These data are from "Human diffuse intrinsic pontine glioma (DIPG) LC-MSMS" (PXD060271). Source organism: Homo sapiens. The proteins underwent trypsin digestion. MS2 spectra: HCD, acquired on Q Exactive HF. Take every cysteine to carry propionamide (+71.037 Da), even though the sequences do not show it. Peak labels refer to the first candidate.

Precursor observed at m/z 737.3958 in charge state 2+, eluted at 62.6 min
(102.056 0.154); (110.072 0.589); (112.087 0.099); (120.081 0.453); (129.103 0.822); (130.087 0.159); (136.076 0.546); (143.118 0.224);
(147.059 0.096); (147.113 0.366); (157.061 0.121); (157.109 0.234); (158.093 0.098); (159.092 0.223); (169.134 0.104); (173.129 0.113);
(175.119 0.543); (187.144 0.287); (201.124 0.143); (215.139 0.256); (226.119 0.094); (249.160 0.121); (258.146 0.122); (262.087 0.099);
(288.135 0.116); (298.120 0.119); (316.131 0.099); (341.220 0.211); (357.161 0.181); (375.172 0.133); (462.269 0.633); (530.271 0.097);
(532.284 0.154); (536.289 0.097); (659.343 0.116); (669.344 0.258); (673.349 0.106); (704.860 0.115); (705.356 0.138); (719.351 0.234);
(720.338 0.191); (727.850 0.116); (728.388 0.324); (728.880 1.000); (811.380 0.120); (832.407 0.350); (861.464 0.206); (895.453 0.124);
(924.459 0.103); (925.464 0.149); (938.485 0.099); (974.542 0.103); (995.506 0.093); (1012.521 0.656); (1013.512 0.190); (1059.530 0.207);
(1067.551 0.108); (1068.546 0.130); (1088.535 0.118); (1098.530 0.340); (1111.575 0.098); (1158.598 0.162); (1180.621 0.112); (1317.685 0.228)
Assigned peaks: 175.119 y1; 462.269 y4; 938.485 y8; 1067.551 y9; 1180.621 y10; 1317.685 y11; 659.343 y11²⁺; 536.289 b4; 1012.521 b8; 157.109 y1-H2O; 158.093 y1-NH3; 995.506 b8-NH3; 728.388 p-H2O²⁺; 728.880 p-NH3²⁺; 102.056 imm(E); 110.072 imm(H); 112.087 imm(R-NH3); 120.081 imm(F); 1068.546 y9 13C
Possible identities:
#1 RHIEIFTDLSSR, firm, 99%
Formula: C64H104N20O20 | Monoisotopic mass: 1472.7736 Da | Error: +2.4 ppm | Explained intensity: 41% | Protein's organism: Homo sapiens | Observed mass: 1472.777 Da | Order not fixed by the main ion series: I5-D8, L9-S11